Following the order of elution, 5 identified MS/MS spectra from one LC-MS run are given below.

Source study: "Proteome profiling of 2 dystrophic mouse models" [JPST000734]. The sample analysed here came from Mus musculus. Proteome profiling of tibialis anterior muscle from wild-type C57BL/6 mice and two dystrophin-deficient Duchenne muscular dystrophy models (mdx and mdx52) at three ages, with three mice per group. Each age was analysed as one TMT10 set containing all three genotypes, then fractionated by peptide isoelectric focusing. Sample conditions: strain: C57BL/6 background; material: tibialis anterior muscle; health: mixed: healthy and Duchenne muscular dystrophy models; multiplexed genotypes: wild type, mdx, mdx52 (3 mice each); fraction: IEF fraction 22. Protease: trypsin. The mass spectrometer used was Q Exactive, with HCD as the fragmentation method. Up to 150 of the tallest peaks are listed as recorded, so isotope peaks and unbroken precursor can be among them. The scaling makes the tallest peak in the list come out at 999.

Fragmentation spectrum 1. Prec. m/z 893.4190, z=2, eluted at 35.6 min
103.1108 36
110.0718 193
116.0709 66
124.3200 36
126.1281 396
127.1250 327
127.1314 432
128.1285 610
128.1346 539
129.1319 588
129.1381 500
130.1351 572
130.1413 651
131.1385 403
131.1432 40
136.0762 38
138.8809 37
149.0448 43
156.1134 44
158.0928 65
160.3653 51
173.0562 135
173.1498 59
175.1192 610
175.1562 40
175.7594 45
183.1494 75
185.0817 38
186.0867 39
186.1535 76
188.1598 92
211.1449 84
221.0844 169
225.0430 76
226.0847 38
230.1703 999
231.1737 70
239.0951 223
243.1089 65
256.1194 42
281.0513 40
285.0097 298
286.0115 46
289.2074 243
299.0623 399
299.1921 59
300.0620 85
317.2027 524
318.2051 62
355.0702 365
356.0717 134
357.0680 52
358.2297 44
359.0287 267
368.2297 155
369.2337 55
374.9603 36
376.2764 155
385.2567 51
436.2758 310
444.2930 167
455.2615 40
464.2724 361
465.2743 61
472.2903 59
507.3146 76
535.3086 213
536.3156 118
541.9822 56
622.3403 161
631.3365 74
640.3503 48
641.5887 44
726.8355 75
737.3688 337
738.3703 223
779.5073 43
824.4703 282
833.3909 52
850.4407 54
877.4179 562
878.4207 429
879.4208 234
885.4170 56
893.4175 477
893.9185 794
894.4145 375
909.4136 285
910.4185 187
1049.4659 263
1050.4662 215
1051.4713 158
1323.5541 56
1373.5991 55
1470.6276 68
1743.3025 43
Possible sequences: {"[+229.1629]-SFASDGDSGTC[+57.0215]SPLR": 0.99}
Theoretical neutral mass: 1784.8202 Da
Cleavages seen: 9 of 14
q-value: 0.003
Residues whose order the peaks leave open: G6-D7, S8-C11, P13-L14
Marked peaks: 126.1281 tag reporter, 127.1250 tag reporter, 127.1314 tag reporter, 128.1285 tag reporter, 128.1346 tag reporter, 129.1319 tag reporter, 129.1381 tag reporter, 130.1351 tag reporter, 130.1413 tag reporter, 131.1385 tag reporter, 131.1432 tag reporter, 158.0928 y1-NH3, 173.0562 internal-DG, 175.1192 y1, 183.1494 internal-PL-CO, 211.1449 internal-PL, 230.1703 tag ion, 231.1737 tag ion isotope, 289.2074 a1, 317.2027 b1, 318.2051 b1 isotope, 368.2297 y3-NH3, 369.2337 y3-NH3 isotope, 385.2567 y3, 436.2758 a2, 455.2615 y4-NH3, 464.2724 b2, 465.2743 b2 isotope, 472.2903 y4, 507.3146 a3, 535.3086 b3, 536.3156 b3 isotope, 622.3403 b4, 737.3688 b5, 738.3703 b5 isotope, 877.4179 y8, 878.4207 y8 isotope, 879.4208 y8 2nd isotope, 893.4175 precursor++, 893.9185 precursor++ isotope, 894.4145 precursor++ 2nd isotope, 909.4136 b7, 910.4185 b7 isotope, 1049.4659 y10, 1050.4662 y10 isotope, 1051.4713 y10 2nd isotope

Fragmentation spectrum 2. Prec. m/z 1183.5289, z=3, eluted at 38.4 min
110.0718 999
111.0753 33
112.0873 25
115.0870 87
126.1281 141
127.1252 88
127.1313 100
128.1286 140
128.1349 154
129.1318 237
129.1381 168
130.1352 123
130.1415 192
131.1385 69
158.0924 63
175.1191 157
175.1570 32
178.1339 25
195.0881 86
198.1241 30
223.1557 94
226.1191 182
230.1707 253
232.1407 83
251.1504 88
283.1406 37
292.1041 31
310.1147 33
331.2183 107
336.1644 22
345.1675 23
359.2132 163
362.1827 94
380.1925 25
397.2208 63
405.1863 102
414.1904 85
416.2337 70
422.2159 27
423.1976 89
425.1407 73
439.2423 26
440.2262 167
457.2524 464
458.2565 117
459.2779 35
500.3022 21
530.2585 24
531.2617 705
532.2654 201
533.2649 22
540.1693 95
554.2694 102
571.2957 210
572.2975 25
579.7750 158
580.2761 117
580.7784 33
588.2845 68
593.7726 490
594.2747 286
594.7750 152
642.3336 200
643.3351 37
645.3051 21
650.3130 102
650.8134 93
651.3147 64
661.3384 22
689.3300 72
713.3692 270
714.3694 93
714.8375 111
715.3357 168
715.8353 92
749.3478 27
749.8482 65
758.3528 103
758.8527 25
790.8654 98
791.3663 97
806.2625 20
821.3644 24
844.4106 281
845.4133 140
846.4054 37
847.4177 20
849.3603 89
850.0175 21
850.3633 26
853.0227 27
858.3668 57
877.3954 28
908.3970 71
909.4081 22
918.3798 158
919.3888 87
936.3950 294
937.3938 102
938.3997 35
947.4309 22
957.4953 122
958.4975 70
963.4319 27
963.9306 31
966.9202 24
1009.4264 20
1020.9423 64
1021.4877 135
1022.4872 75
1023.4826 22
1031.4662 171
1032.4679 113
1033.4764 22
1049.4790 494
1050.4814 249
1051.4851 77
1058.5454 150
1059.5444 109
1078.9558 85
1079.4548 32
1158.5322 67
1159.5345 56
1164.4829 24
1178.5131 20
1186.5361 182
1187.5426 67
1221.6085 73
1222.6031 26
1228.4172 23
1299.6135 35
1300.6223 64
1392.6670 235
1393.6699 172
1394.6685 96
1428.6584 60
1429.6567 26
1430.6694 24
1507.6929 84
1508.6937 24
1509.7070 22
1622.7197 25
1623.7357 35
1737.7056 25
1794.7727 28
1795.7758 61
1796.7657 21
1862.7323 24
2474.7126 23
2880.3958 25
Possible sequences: {"[+229.1629]-EGDGTC[+57.0215]SLHIESTHGDDDGNYTIMAANPQGR with an M+1 precursor": 0.99}
Theoretical neutral mass: 3546.5579 Da
Cleavages seen: 26 of 30
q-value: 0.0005
Residues whose order the peaks leave open: T13-H14, G15-D16, G19-N20, P28-Q29
Marked peaks: 110.0718 imm H, 111.0753 imm H isotope, 112.0873 imm R-NH3, 126.1281 tag reporter, 127.1252 tag reporter, 127.1313 tag reporter, 128.1286 tag reporter, 128.1349 tag reporter, 129.1318 tag reporter, 129.1381 tag reporter, 130.1352 tag reporter, 130.1415 tag reporter, 131.1385 tag reporter, 158.0924 y1-NH3, 175.1191 y1, 195.0881 internal-HG, 198.1241 internal-PQ-CO, 223.1557 internal-LH-CO, 226.1191 internal-PQ, 230.1707 tag ion, 232.1407 y2, 251.1504 internal-LH, 283.1406 internal-ANP, 310.1147 internal-HGD, 331.2183 a1, 359.2132 b1, 362.1827 internal-HIE-H2O, 380.1925 internal-HIE, 414.1904 y8-NH3++, 416.2337 b2, 425.1407 internal-HGDD, 439.2423 y4-H2O, 440.2262 y4-NH3, 457.2524 y4, 458.2565 y4 isotope, 531.2617 b3, 532.2654 b3 isotope, 533.2649 b3 2nd isotope, 554.2694 y5-NH3, 571.2957 y5, 572.2975 y5 isotope, 588.2845 b4, 593.7726 b9++, 594.2747 b9++ isotope, 594.7750 b9++ 2nd isotope, 642.3336 y6, 643.3351 y6 isotope, 650.3130 b10++, 650.8134 b10++ isotope, 651.3147 b10++ 2nd isotope, 661.3384 a5, 689.3300 b5, 713.3692 y7, 714.3694 y7 isotope, 714.8375 b11++, 715.3357 b11++ isotope, 715.8353 b11++ 2nd isotope, 749.3478 b12-H2O++, 749.8482 b12-H2O++ isotope, 758.3528 b12++, 758.8527 b12++ isotope, 821.3644 a6, 844.4106 y8, 845.4133 y8 isotope, 849.3603 b6, 850.3633 b6 isotope, 908.3970 a7, 909.4081 a7 isotope, 918.3798 b7-H2O, 919.3888 b7-H2O isotope, 936.3950 b7, 937.3938 b7 isotope, 938.3997 b7 2nd isotope, 957.4953 y9, 958.4975 y9 isotope, 963.4319 b16++, 963.9306 b16++ isotope, 1020.9423 b17++, 1021.4877 a8, 1022.4872 a8 isotope, 1023.4826 a8 2nd isotope, 1031.4662 b8-H2O, 1032.4679 b8-H2O isotope, 1033.4764 b8-H2O 2nd isotope, 1049.4790 b8, 1050.4814 b8 isotope, 1051.4851 b8 2nd isotope, 1058.5454 y10, 1059.5444 y10 isotope, 1186.5361 b9, 1187.5426 b9 isotope, 1221.6085 y11, 1222.6031 y11 isotope, 1299.6135 b10, 1300.6223 b10 isotope, 1392.6670 y13, 1393.6699 y13 isotope, 1394.6685 y13 2nd isotope, 1428.6584 b11, 1429.6567 b11 isotope, 1430.6694 b11 2nd isotope, 1507.6929 y14, 1508.6937 y14 isotope, 1509.7070 y14 2nd isotope, 1622.7197 y15, 1623.7357 y15 isotope, 1794.7727 y17, 1795.7758 y17 isotope, 1796.7657 y17 2nd isotope

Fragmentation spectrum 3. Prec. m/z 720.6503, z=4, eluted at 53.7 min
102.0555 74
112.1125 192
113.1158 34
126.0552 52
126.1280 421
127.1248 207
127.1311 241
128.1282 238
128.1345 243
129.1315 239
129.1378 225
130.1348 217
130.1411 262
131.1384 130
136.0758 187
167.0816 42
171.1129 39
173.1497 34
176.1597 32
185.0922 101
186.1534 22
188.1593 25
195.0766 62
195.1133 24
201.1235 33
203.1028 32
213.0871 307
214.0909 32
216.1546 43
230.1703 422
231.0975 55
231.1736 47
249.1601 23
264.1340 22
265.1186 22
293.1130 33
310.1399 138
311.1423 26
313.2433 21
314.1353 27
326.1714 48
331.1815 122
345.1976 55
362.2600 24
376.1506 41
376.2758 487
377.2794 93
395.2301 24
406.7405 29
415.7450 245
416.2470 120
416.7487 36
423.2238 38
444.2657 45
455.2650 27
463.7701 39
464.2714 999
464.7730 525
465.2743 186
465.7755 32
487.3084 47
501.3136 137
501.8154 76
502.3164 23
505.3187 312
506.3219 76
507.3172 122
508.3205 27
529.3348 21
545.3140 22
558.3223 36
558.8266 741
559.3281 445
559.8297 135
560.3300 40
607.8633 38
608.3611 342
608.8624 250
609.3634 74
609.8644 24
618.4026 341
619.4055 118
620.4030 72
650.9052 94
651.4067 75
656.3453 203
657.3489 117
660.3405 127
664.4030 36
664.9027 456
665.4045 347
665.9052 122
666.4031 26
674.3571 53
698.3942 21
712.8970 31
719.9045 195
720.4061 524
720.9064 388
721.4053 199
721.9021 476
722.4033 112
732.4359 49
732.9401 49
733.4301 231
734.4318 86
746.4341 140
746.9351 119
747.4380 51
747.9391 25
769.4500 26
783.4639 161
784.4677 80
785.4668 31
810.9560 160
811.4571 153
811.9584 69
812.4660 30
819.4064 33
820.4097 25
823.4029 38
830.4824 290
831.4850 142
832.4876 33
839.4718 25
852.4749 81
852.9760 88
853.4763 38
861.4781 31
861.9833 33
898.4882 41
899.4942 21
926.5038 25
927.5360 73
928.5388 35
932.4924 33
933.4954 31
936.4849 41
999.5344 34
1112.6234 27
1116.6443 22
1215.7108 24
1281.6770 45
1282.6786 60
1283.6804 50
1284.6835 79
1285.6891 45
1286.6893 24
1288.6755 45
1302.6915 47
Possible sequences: {"[+229.1629]-WLK[+229.1629]DDVLYETETPPDLEK[+229.1629] with an M+1 precursor": 0.99}
Theoretical neutral mass: 2877.5620 Da
Cleavages seen: 14 of 17
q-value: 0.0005
Residues whose order the peaks leave open: W1-L2, K3-D4, E11-T12
Marked peaks: 102.0555 imm E, 126.1280 tag reporter, 127.1248 tag reporter, 127.1311 tag reporter, 128.1282 tag reporter, 128.1345 tag reporter, 129.1315 tag reporter, 129.1378 tag reporter, 130.1348 tag reporter, 130.1411 tag reporter, 131.1384 tag reporter, 136.0758 imm Y, 185.0922 internal-PD-CO, 195.1133 internal-PP, 203.1028 internal-ET-CO, 213.0871 internal-PD, 214.0909 internal-PD isotope, 230.1703 tag ion, 231.0975 internal-ET, 231.1736 tag ion isotope, 265.1186 internal-YE-CO, 293.1130 internal-YE, 310.1399 internal-PPD, 311.1423 internal-PPD isotope, 326.1714 internal-PDL, 376.2758 y1, 377.2794 y1 isotope, 406.7405 y5-H2O++, 415.7450 y5++, 416.2470 y5++ isotope, 416.7487 y5++ 2nd isotope, 423.2238 internal-PPDL, 455.2650 y6-H2O++, 464.2714 y6++, 464.7730 y6++ isotope, 465.2743 y6++ 2nd isotope, 465.7755 y6++ 3rd isotope, 487.3084 y2-H2O, 501.3136 b4++, 501.8154 b4++ isotope, 502.3164 b4++ 2nd isotope, 505.3187 y2, 506.3219 y2 isotope, 529.3348 b2, 558.8266 b5++, 559.3281 b5++ isotope, 559.8297 b5++ 2nd isotope, 560.3300 b5++ 3rd isotope, 608.3611 b6++, 608.8624 b6++ isotope, 609.3634 b6++ 2nd isotope, 609.8644 b6++ 3rd isotope, 618.4026 y3, 619.4055 y3 isotope, 620.4030 y3 2nd isotope, 664.9027 b7++, 665.4045 b7++ isotope, 665.9052 b7++ 2nd isotope, 666.4031 b7++ 3rd isotope, 733.4301 y4, 734.4318 y4 isotope, 746.4341 b8++, 746.9351 b8++ isotope, 747.4380 b8++ 2nd isotope, 747.9391 b8++ 3rd isotope, 810.9560 b9++, 811.4571 b9++ isotope, 811.9584 b9++ 2nd isotope, 812.4660 b9++ 3rd isotope, 830.4824 y5, 831.4850 y5 isotope, 832.4876 y5 2nd isotope, 852.4749 b10-H2O++, 852.9760 b10-H2O++ isotope, 853.4763 b10-H2O++ 2nd isotope, 861.4781 b10++, 861.9833 b10++ isotope, 927.5360 y6, 928.5388 y6 isotope, 1116.6443 b5, 1215.7108 b6

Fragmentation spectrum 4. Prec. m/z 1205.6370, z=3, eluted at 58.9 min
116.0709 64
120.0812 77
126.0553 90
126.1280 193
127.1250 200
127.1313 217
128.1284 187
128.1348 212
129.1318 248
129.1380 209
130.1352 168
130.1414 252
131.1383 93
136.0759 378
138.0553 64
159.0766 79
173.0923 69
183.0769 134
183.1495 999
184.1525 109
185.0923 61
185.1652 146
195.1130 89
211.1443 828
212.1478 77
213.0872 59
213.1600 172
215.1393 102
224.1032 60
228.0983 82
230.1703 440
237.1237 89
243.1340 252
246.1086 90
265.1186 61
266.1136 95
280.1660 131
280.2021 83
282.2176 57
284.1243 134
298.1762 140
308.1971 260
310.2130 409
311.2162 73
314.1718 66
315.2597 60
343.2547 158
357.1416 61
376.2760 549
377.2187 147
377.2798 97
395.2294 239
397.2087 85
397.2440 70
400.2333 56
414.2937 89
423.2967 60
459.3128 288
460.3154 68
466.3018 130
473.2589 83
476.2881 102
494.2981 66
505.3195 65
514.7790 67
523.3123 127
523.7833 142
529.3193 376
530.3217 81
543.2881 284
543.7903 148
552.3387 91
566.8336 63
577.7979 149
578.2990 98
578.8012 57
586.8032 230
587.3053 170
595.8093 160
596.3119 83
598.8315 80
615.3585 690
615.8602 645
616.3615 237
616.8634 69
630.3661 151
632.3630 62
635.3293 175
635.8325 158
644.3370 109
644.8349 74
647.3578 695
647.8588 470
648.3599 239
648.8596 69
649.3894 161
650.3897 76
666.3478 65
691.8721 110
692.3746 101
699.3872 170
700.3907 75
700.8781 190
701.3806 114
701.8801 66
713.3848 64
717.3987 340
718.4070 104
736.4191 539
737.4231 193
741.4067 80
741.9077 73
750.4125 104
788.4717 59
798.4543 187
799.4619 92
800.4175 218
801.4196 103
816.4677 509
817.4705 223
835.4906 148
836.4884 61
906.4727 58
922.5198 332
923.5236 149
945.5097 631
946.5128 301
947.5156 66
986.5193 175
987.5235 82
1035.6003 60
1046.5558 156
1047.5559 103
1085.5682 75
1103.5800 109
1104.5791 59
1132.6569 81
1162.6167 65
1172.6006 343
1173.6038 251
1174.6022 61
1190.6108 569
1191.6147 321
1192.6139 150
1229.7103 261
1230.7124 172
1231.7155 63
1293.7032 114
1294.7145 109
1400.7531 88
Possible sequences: {"[+229.1629]-LADTSVETGSPIVLEATYSGTPPISVSW[+3.9949]M[+15.9949]K[+229.1629]": 0.90}
Theoretical neutral mass: 3613.8843 Da
Cleavages seen: 18 of 29
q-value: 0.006
Residues whose order the peaks leave open: P11-I12, V13-T21, P23-I24, S25-V26
Marked peaks: 126.1280 tag reporter, 127.1250 tag reporter, 127.1313 tag reporter, 128.1284 tag reporter, 128.1348 tag reporter, 129.1318 tag reporter, 129.1380 tag reporter, 130.1352 tag reporter, 130.1414 tag reporter, 131.1383 tag reporter, 136.0759 imm Y, 228.0983 internal-TGS-H2O, 230.1703 tag ion, 246.1086 internal-TGS, 280.1660 internal-SPI-H2O, 298.1762 internal-SPI, 308.1971 internal-PPI, 310.2130 internal-PIV, 311.2162 internal-PIV isotope, 314.1718 internal-LEA, 315.2597 a1, 343.2547 b1, 376.2760 y1, 377.2798 y1 isotope, 395.2294 internal-PPIS, 397.2440 internal-SPIV, 414.2937 b2, 423.2967 internal-PIVL, 459.3128 y2-CH4SO, 460.3154 y2-CH4SO isotope, 494.2981 internal-PPISV, 523.3123 y2, 529.3193 b3, 530.3217 b3 isotope, 552.3387 internal-PIVLE, 566.8336 y8-CH4SO++, 598.8315 y8++, 615.3585 y9-CH4SO++, 615.8602 y9-CH4SO++ isotope, 616.3615 y9-CH4SO++ 2nd isotope, 616.8634 y9-CH4SO++ 3rd isotope, 630.3661 b4, 647.3578 y9++, 647.8588 y9++ isotope, 648.3599 y9++ 2nd isotope, 648.8596 y9++ 3rd isotope, 649.3894 y3-CH4SO, 650.3897 y3-CH4SO isotope, 699.3872 b5-H2O, 700.3907 b5-H2O isotope, 713.3848 y3, 717.3987 b5, 718.4070 b5 isotope, 736.4191 y4-CH4SO, 737.4231 y4-CH4SO isotope, 788.4717 a6, 798.4543 b6-H2O, 799.4619 b6-H2O isotope, 800.4175 y4, 801.4196 y4 isotope, 816.4677 b6, 817.4705 b6 isotope, 835.4906 y5-CH4SO, 836.4884 y5-CH4SO isotope, 922.5198 y6-CH4SO, 923.5236 y6-CH4SO isotope, 945.5097 b7, 946.5128 b7 isotope, 947.5156 b7 2nd isotope, 986.5193 y6, 987.5235 y6 isotope, 1035.6003 y7-CH4SO, 1046.5558 b8, 1047.5559 b8 isotope, 1085.5682 b9-H2O, 1103.5800 b9, 1104.5791 b9 isotope, 1132.6569 y8-CH4SO, 1162.6167 a10, 1172.6006 b10-H2O, 1173.6038 b10-H2O isotope, 1174.6022 b10-H2O 2nd isotope, 1190.6108 b10, 1191.6147 b10 isotope, 1192.6139 b10 2nd isotope, 1229.7103 y9-CH4SO, 1230.7124 y9-CH4SO isotope, 1231.7155 y9-CH4SO 2nd isotope, 1293.7032 y9, 1294.7145 y9 isotope, 1400.7531 b12

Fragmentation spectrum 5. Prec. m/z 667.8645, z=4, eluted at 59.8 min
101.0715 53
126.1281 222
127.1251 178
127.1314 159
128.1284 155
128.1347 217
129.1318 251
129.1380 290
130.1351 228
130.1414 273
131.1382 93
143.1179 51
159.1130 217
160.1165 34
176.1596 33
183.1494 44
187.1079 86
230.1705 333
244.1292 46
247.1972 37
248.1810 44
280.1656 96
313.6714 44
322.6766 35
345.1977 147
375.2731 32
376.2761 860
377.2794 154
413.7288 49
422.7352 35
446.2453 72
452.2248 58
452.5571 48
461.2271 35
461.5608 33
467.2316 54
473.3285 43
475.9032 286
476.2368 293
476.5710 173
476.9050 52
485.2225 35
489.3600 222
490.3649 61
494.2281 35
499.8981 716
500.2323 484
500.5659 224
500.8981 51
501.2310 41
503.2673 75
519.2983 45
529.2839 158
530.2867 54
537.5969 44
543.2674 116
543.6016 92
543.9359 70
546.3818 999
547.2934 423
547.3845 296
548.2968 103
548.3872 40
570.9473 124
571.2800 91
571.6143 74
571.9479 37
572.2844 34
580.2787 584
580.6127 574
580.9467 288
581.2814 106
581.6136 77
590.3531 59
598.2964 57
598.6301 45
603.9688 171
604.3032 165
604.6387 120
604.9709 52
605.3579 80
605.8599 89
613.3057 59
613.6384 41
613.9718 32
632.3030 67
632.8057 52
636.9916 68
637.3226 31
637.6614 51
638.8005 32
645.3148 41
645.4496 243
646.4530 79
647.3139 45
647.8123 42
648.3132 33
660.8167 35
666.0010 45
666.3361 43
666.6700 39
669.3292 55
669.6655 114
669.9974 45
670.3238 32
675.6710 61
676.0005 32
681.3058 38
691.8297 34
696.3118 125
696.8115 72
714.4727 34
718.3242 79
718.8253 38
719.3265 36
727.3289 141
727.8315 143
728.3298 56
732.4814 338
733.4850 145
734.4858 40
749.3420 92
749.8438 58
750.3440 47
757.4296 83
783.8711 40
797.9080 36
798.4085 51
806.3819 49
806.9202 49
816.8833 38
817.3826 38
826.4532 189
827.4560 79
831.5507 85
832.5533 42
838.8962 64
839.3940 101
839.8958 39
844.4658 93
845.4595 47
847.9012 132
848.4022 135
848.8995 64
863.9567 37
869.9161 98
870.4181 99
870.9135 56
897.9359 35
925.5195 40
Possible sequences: {"[+229.1629]-DTTPLSVLC[+57.0215]GADIQVVSVGIK[+229.1629] and a calcium ion in place of two protons (+37.947 Da), position not fixed by the fragments": 0.90}
Marked peaks: 101.0715 imm Q, 126.1281 tag reporter, 127.1251 tag reporter, 127.1314 tag reporter, 128.1284 tag reporter, 128.1347 tag reporter, 129.1318 tag reporter, 129.1380 tag reporter, 130.1351 tag reporter, 130.1414 tag reporter, 131.1382 tag reporter, 230.1705 tag ion, 244.1292 internal-SVG, 345.1977 b1, 376.2761 y1, 377.2794 y1 isotope, 446.2453 b2, 489.3600 y2, 490.3649 y2 isotope, 519.2983 a3, 529.2839 b3-H2O, 530.2867 b3-H2O isotope, 546.3818 y3, 547.2934 b3, 547.3845 y3 isotope, 548.2968 b3 isotope, 548.3872 y3 2nd isotope, 645.4496 y4, 646.4530 y4 isotope, 714.4727 y5-H2O, 732.4814 y5, 733.4850 y5 isotope, 734.4858 y5 2nd isotope, 757.4296 b5, 797.9080 y13-H2O++, 798.4085 y13-NH3++, 806.9202 y13++, 826.4532 b6-H2O, 827.4560 b6-H2O isotope, 831.5507 y6, 832.5533 y6 isotope, 844.4658 b6, 925.5195 b7-H2O